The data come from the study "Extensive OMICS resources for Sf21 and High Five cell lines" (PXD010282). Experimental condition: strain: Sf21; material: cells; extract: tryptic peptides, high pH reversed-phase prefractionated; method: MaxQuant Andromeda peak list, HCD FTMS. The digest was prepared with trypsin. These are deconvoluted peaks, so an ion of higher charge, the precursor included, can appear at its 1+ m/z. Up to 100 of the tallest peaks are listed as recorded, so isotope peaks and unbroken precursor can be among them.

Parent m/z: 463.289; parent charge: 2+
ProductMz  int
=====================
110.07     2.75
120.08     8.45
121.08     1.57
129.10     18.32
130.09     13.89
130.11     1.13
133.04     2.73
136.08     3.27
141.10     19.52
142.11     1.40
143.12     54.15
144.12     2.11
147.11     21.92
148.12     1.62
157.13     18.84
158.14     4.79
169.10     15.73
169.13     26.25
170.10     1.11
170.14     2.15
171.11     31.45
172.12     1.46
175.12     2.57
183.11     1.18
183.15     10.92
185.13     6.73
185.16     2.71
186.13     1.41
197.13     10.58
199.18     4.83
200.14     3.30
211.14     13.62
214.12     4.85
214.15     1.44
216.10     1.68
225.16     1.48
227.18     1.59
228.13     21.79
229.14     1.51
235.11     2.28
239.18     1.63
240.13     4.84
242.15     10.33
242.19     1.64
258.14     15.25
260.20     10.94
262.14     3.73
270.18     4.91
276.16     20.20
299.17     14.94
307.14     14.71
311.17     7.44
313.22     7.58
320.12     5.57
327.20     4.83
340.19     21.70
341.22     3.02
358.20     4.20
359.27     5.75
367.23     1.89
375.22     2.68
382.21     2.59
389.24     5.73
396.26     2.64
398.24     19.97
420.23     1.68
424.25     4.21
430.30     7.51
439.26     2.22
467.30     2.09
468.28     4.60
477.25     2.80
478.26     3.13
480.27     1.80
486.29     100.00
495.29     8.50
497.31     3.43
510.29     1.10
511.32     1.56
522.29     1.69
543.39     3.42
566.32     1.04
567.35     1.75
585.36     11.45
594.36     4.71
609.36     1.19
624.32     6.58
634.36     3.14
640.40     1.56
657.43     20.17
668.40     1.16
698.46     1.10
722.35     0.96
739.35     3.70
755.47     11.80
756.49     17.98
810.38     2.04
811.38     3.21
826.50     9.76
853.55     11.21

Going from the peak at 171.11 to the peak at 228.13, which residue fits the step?
Gap 57.02: glycine (G), residue mass 57.02.

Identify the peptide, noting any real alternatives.
VAGLVPLEK
Chance of being right: 0.99

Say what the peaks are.
486.29: y4
143.12: a2
171.11: b2
169.13: int. VP-CO
147.11: y1
228.13: b3
340.19: int. PLE
276.16: y2
129.10: y1-H2O
258.14: y2-H2O
130.09: y1-NH3
211.14: int. PL
755.47: y7
585.36: y5
183.15: int. PL-CO
197.13: int. VP
242.15: int. AGL
826.50: y8
389.24: y3
270.18: int. GLV
468.28: y4-H2O
200.14: a3
439.26: int. VPLE
170.14: int. VP-CO iso1
144.12: a2 iso1
367.23: int. GLVP
567.35: y5-H2O
148.12: y1 iso1
229.14: b3 iso1
172.12: b2 iso1
130.11: y1-H2O iso1

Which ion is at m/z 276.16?
m/z: 276.16 | Ion: y2 | Description: the last 2 residues (EK), charge 1+